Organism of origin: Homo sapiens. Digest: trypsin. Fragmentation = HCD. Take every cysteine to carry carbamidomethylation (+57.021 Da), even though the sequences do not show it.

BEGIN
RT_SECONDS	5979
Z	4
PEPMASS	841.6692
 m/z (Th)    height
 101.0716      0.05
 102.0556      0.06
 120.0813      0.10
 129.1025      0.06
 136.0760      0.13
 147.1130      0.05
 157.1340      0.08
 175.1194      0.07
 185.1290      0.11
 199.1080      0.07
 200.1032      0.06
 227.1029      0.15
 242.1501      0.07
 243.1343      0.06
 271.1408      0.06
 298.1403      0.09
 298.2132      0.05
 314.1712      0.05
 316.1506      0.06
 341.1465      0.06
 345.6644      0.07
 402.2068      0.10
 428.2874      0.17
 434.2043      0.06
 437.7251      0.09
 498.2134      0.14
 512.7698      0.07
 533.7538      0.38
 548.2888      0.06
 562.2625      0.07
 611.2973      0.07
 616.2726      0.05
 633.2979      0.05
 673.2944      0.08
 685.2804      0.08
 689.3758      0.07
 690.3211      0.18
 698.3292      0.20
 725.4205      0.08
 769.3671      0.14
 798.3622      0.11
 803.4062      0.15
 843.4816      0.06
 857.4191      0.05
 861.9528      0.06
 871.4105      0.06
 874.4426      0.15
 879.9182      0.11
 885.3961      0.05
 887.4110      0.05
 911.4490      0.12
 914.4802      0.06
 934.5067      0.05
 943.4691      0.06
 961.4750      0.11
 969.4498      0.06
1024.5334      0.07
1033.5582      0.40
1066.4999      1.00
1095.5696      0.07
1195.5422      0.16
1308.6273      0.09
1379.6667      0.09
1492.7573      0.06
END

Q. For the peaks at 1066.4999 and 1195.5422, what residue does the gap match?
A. A residue mass of 129.0426, that of glutamate (E), matches the observed gap of 129.0423.

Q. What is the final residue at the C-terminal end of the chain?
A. It is arginine (R).

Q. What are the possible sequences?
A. QAAYQAGLASPENSEQLIIALEPEAASIYCR (confidence 0.99)

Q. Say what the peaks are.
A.
1066.50	y(9)
533.75	y(9)^2
698.33	y(5)
690.32	b(7)
1195.54	y(10)
874.44	b(9)
803.41	b(8)
227.10	PE internal
769.37	y(6)
498.21	y(3)
136.08	imm(Y)
961.48	b(10)
185.13	LA internal
298.14	PEA internal
1379.67	y(12)
1308.63	y(11)
685.28	PENSEQ internal
157.13	LA-CO internal
673.29	b(7)-NH3
199.11	PE-CO internal
242.15	QL internal
562.26	b(5)
175.12	y(1)
611.30	y(4)
1492.76	y(13)
200.10	b(2)
969.45	y(8)
943.47	b(10)-H2O
102.06	imm(E)
271.14	b(3)
243.13	LE internal
434.20	b(4)
341.15	PEN internal
101.07	a(1)
298.21	IIA internal
857.42	b(9)-NH3
633.30	b(6)
314.17	ALE internal
616.27	b(6)-NH3

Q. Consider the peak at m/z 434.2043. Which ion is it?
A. Assignment for m/z 434.2043: b(4), i.e. the first 4 residues (QAAY), charge 1+.

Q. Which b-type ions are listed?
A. b2, b3, b4, b5, b6, b7, b8, b9 and b10.

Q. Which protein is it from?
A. Heat shock 70 kDa protein 12A (HSPA12A, O43301), residues 217 to 247.